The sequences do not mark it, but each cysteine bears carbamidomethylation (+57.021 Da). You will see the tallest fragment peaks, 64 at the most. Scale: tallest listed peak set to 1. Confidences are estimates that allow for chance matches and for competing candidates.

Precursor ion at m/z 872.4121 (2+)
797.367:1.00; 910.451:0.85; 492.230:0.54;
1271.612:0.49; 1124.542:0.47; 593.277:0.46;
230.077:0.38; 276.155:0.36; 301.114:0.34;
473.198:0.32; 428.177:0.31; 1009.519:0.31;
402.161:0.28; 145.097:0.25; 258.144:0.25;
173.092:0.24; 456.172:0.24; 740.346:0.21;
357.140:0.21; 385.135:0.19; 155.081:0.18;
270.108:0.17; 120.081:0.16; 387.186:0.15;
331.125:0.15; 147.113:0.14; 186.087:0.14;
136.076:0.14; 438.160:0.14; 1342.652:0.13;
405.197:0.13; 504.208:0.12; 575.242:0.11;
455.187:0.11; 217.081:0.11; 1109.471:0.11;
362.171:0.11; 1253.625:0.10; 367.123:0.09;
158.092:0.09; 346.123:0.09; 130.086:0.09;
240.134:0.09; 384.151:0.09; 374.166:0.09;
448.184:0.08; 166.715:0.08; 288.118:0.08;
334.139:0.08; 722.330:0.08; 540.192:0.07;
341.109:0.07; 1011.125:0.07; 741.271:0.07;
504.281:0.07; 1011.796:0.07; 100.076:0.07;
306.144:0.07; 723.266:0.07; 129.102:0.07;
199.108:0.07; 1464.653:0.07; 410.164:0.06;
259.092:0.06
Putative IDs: {"ATDNAFDVLGFTSEEK": "almost certain"}
Theoretical neutral mass: 1742.7999 Da
Mass error: +5.6 ppm
Bond coverage: 14 of 15
Protein: Myosin-7 (MYH7, P12883)
Residues: 331-346
Taxon: Homo sapiens
Measured neutral mass: 1742.810 Da
Residues whose order the peaks leave open: A1-T2
Annotation:
797.367:1.00 y_7; 910.451:0.85 y_8; 492.230:0.54 y_4;
1271.612:0.49 y_11; 1124.542:0.47 y_10; 593.277:0.46 y_5;
230.077:0.38 int DN; 276.155:0.36 y_2; 301.114:0.34 int DNA;
473.198:0.32 b_5; 428.177:0.31 unknown; 1009.519:0.31 y_9;
402.161:0.28 b_4; 145.097:0.25 a_2; 258.144:0.25 y_2-H2O;
173.092:0.24 b_2; 456.172:0.24 b_5-NH3; 740.346:0.21 y_6;
357.140:0.21 unknown; 385.135:0.19 b_4-NH3; 155.081:0.18 b_2-H2O;
270.108:0.17 b_3-H2O; 120.081:0.16 immonium F; 387.186:0.15 y_3-H2O;
331.125:0.15 int TDN; 147.113:0.14 y_1; 186.087:0.14 int NA;
136.076:0.14 unknown; 438.160:0.14 unknown; 1342.652:0.13 y_12;
405.197:0.13 y_3; 504.208:0.12 unknown; 575.242:0.11 unknown;
455.187:0.11 b_5-H2O; 217.081:0.11 int TD; 1109.471:0.11 unknown;
362.171:0.11 int FDV; 1253.625:0.10 unknown; 367.123:0.09 unknown;
158.092:0.09 int NA-CO; 346.123:0.09 int SEE; 130.086:0.09 y_1-NH3;
240.134:0.09 unknown; 384.151:0.09 b_4-H2O; 374.166:0.09 a_4;
448.184:0.08 int DNAF; 166.715:0.08 unknown; 288.118:0.08 b_3;
334.139:0.08 int AFD; 722.330:0.08 y_6-H2O; 540.192:0.07 unknown;
341.109:0.07 unknown; 1011.125:0.07 unknown; 741.271:0.07 unknown;
504.281:0.07 unknown; 1011.796:0.07 unknown; 100.076:0.07 unknown;
306.144:0.07 int GFT; 723.266:0.07 unknown; 129.102:0.07 y_1-H2O;
199.108:0.07 unknown; 1464.653:0.07 unknown; 410.164:0.06 unknown;
259.092:0.06 int EE

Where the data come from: Species: Homo sapiens. Experimental condition: clinical group: histologically normal; time: adult; material: heart; extract: basic reversed-phase peptide fractionation; method: basic reversed-phase fractionation, LTQ Orbitrap Velos; fraction: 02. The peptide ions were fragmented by HCD.